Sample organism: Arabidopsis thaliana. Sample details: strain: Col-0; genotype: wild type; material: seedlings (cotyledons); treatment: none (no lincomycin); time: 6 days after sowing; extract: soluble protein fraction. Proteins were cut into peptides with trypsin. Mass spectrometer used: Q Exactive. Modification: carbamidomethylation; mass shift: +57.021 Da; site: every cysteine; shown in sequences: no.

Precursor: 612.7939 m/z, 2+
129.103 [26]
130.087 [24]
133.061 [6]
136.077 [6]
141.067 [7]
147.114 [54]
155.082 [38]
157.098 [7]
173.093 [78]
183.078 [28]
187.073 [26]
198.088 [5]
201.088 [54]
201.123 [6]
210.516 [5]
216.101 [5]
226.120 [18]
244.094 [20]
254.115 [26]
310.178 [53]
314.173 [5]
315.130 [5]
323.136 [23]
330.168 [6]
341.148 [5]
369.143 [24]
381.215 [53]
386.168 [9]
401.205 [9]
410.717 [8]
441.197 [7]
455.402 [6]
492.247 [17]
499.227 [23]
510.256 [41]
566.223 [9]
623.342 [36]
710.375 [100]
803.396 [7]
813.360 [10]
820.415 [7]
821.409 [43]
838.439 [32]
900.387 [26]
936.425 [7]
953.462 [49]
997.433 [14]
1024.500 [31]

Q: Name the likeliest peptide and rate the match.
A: EAADQSLEAYK
Confidence in the match: almost certain

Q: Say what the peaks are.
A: {"y1-H2O+": 129.10, "y1-NH3+": 130.09, "Y immonium": 136.08, "y1+": 147.11, "a2+": 173.09, "b2-H2O+": 183.08, "internal-AD": 187.07, "internal-QS-H2O": 198.09, "b2+": 201.09, "internal-SL": 201.12, "internal-QS": 216.10, "internal-DQ": 244.09, "b3-H2O+": 254.12, "y2+": 310.18, "internal-LEA": 314.17, "internal-ADQ": 315.13, "internal-SLE": 330.17, "b4-H2O+": 369.14, "y3+": 381.22, "internal-AADQ": 386.17, "internal-SLEA": 401.21, "y7-H2O++": 410.72, "y4-H2O+": 492.25, "y4+": 510.26, "y5+": 623.34, "y6+": 710.38, "y7-NH3+": 821.41, "y7+": 838.44, "y8+": 953.46, "y9+": 1024.50}

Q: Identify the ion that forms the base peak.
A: The peak at m/z 710.375 is y6+: the last 6 residues (SLEAYK), charge 1+.

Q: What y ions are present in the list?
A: y1, y2, y3, y4, y5, y6, y7, y8 and y9.

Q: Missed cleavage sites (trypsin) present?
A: No, none.